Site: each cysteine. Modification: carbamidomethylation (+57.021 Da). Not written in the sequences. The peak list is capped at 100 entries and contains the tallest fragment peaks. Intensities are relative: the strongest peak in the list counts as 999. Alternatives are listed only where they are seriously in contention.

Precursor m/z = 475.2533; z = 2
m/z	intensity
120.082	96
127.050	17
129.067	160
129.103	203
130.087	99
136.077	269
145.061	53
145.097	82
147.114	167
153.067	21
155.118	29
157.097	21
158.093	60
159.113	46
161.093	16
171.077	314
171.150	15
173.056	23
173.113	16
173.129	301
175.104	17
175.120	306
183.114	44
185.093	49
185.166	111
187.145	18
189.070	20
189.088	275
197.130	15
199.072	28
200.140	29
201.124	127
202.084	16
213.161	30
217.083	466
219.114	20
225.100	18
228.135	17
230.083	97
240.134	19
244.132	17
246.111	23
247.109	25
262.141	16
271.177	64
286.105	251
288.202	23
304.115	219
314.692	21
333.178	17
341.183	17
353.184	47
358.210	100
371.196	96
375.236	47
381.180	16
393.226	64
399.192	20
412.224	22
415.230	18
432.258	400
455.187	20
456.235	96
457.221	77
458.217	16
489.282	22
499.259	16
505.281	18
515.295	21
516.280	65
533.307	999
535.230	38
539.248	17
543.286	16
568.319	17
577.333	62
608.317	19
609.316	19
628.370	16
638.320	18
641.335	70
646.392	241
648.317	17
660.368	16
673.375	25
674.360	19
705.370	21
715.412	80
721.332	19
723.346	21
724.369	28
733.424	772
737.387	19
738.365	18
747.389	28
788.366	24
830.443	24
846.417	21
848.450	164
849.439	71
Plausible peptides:
  TDSLTGSIR - 0.99
Mods: none
Share of listed intensity explained: 61%
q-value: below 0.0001
Precursor neutral mass: 948.492 Da
Order not fixed by the main ion series: none
Fragment ions: GS-18 internal (127.050); GS internal (145.061); y1-17 (158.093); SL-28 internal (173.129); y1 (175.120); SL-18 internal (183.114); a2 (189.088); b2-18 (199.072); SL internal (201.124); b2 (217.083); TGS internal (246.111); y2-17 (271.177); b3-18 (286.105); y2 (288.202); b3 (304.115); y6-18^2+ (314.692); y3-17 (358.210); y3 (375.236); b4-18 (399.192); y4-17 (415.230); y4 (432.258); y5-18 (515.295); y5-17 (516.280); y5 (533.307); y6 (646.392); y7-18 (715.412); y7 (733.424); y8-18 (830.443); y8 (848.450)

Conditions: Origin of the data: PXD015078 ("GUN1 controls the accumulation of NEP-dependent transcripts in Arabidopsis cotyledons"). The sample under study is from Arabidopsis thaliana. Experimental condition: strain: Col-0; genotype: wild type; material: seedlings (cotyledons); treatment: lincomycin; time: 6 days after sowing; extract: soluble protein fraction. Digestion of the proteins employed trypsin. The measurements were made on Q Exactive.